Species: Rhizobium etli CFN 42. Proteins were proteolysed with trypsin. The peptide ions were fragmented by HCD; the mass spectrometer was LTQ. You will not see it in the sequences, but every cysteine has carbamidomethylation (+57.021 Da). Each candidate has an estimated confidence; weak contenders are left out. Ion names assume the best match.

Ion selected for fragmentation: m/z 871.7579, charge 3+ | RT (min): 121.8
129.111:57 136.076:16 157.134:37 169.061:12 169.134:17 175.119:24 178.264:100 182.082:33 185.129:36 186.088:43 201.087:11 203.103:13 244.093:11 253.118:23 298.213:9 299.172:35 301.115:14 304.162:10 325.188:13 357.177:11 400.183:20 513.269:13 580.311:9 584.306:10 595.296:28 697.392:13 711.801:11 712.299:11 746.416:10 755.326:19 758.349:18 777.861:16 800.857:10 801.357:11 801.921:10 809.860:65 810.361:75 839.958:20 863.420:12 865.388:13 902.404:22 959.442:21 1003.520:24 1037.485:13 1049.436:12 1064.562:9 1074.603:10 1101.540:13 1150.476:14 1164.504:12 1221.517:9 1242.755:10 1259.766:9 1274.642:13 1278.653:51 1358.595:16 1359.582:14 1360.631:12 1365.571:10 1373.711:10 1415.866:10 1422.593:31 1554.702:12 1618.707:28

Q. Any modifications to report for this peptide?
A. Modified: yes (oxidation on M19).

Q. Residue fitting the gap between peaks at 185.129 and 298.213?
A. The two peaks differ by 113.084; this matches leucine or isoleucine (L/I), residue mass 113.084.

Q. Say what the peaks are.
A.
m/z 175.119: y1
m/z 304.162: y2
m/z 595.296: y5
m/z 755.326: y6
m/z 1049.436: y8
m/z 1150.476: y9
m/z 1221.517: y10
m/z 1365.571: y12
m/z 1422.593: y13
m/z 711.801: y13^2
m/z 1618.707: y15
m/z 809.860: y15^2
m/z 902.404: y17^2
m/z 185.129: b2
m/z 298.213: b3
m/z 697.392: b7
m/z 1358.595: y13-64
m/z 777.861: y15-64^2
m/z 800.857: y15-18^2
m/z 580.311: b6-18
m/z 1074.603: b11-18
m/z 157.134: a2
m/z 299.172: int. IGQ
m/z 301.115: int. DQG
m/z 325.188: int. QPV
m/z 357.177: int. IDQ
m/z 400.183: int. DQGV
m/z 712.299: y13^2 13C
m/z 801.357: y15-18^2 13C
m/z 810.361: y15^2 13C

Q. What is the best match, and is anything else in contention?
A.
- ALIDQGVIGQPVGGSATFM(+15.99)CPGHER [99%]

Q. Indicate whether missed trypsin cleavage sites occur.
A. Missed cleavages: none.